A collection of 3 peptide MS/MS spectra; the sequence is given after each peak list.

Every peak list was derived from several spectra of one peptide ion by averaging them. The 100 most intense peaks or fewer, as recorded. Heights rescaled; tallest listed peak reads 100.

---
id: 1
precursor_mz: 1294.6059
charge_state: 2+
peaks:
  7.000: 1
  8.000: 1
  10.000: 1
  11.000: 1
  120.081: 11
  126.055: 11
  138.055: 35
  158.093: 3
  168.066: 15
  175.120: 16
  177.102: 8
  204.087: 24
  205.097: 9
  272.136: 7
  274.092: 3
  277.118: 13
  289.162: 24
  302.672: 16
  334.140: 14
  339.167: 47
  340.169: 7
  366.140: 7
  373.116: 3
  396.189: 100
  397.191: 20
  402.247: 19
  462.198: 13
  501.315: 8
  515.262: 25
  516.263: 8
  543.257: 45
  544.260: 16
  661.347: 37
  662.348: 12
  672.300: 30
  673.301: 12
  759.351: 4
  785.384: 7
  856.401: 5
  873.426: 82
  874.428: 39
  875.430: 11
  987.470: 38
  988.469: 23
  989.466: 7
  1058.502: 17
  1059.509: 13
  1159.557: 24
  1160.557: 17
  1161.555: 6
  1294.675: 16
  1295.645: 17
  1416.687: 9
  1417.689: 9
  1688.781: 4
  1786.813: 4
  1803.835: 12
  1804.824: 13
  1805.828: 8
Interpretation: Q(pyro)VQGFEIN(deam)GNTGSLTANPDC(cam)VINR
Confidence: fairly confident
Close rivals: none found
Chemical formula: C108H170N32O40S; Calculated mass: 2587.1973 Da; Bonds covered: 15 of 23
Peak annotations: 396.189 is b4 | 873.426 is y7 | 339.167 is b3 | 543.257 is b5 | 874.428 is y7 M+1 | 987.470 is y8 | 661.347 is y5 | 672.300 is b6 | 515.262 is a5 | 1159.557 is y10 | 289.162 is y2 | 988.469 is y8 M+1 | 397.191 is b4 M+1 | 402.247 is y3 | 1058.502 is y9 | 1160.557 is y10 M+1 | 175.120 is y1 | 544.260 is b5 M+1 | 334.140 is int. GFE | 1804.824 is y17 M+1 | 462.198 is int. QGFE | 277.118 is int. FE | 1059.509 is y9 M+1 | 662.348 is y5 M+1 | 673.301 is b6 M+1 | 1803.835 is y17 | 875.430 is y7 M+2 | 120.081 is immonium F | 205.097 is int. GF | 1416.687 is y13 | 1417.689 is y13 M+1 | 501.315 is y4 | 177.102 is int. GF-CO | 516.263 is a5 M+1 | 1805.828 is y17 M+2 | 272.136 is y2-NH3 | 989.466 is y8 M+2 | 785.384 is b7 | 340.169 is b3 M+1 | 1161.555 is y10 M+2 | 856.401 is y7-NH3 | 1786.813 is y17-NH3 | 373.116 is int. PDC(cam) | 158.093 is y1-NH3

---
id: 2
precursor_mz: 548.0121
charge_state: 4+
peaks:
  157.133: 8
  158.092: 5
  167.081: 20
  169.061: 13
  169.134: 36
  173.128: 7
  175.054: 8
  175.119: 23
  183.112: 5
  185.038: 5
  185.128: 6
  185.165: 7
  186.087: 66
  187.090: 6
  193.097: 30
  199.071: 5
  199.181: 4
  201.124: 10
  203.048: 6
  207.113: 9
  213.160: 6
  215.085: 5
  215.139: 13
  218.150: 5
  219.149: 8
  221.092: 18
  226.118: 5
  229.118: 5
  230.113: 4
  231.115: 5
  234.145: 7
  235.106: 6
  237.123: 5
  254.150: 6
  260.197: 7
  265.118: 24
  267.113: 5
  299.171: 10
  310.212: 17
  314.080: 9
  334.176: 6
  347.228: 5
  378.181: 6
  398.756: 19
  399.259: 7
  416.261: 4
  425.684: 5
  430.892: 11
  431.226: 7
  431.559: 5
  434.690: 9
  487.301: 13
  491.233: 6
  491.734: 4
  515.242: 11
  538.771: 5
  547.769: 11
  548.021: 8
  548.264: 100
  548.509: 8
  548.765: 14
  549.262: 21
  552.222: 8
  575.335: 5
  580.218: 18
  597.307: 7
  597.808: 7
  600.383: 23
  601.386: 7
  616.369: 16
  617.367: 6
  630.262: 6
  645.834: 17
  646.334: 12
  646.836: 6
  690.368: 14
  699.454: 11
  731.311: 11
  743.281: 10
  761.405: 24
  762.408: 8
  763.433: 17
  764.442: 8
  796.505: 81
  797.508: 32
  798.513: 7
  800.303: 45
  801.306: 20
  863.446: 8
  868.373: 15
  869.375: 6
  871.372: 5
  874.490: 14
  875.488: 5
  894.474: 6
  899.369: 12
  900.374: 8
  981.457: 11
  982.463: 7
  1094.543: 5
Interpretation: Q(pyro)MAEHYGVPVILHTDHC(cam)AK
Confidence: confident
Close rivals: none found
Chemical formula: C96H145N27O28S2; Calculated mass: 2188.0194 Da; Bonds covered: 13 of 18
Peak annotations: 800.303 is b7 | 801.306 is b7 M+1 | 580.218 is b5 | 645.834 is y11++ | 310.212 is int. PVI | 868.373 is y7 | 899.369 is b8 | 646.334 is y11++ M+1 | 731.311 is y6 | 515.242 is y4 | 981.457 is y8 | 430.892 is y11+++ | 201.124 is y2-NH3 | 743.281 is b6 | 434.690 is y7++ | 900.374 is b8 M+1 | 552.222 is a5 | 431.226 is y11+++ M+1 | 597.307 is y10++ | 597.808 is y10++ M+1 | 982.463 is y8 M+1 | 491.233 is y8++ | 646.836 is y11++ M+2 | 630.262 is y5 | 869.375 is y7 M+1 | 254.150 is int. GVP | 378.181 is y3 | 425.684 is y7-H2O++ | 1094.543 is y9 | 538.771 is y9-H2O++ | 431.559 is y11+++ M+2 | 215.085 is a2 | 218.150 is y2 | 871.372 is a8 | 491.734 is y8++ M+1

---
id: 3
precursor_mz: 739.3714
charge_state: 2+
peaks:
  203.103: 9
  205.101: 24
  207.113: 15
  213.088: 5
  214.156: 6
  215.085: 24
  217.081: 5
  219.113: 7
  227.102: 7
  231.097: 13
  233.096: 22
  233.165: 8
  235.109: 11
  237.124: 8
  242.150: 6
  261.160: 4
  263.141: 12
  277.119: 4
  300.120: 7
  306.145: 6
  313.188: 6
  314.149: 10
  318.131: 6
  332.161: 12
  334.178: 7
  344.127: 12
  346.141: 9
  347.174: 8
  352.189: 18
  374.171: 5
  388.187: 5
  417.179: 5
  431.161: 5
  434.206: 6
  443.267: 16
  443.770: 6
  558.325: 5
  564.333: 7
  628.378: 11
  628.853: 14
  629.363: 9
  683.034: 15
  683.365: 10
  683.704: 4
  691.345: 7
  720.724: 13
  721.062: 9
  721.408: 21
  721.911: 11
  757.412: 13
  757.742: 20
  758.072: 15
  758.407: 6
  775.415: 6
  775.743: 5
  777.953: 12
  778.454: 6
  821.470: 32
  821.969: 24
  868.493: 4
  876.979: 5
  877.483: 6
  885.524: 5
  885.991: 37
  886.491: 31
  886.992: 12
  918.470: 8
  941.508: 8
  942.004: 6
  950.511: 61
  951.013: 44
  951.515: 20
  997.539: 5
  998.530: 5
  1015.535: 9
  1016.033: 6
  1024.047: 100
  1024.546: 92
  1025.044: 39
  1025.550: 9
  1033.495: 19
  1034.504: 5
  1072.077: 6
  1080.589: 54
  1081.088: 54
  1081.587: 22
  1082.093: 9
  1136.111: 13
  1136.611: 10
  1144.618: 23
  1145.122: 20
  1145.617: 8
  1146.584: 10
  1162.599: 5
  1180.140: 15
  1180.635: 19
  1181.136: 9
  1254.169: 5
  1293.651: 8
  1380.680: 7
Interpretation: PSFIDNIDNLMAK
Confidence: fairly confident
Close rivals: none found
Chemical formula: C65H104N16O21S; Calculated mass: 1476.7283 Da; Bonds covered: 6 of 12
Peak annotations: 1033.495 is y9 | 332.161 is b3 | 1146.584 is y10 | 314.149 is b3-H2O | 1293.651 is y11 | 918.470 is y8 | 1380.680 is y12 | 691.345 is y6 | 1034.504 is y9 M+1

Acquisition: The sample was taken from Escherichia coli. Fragmented by HCD.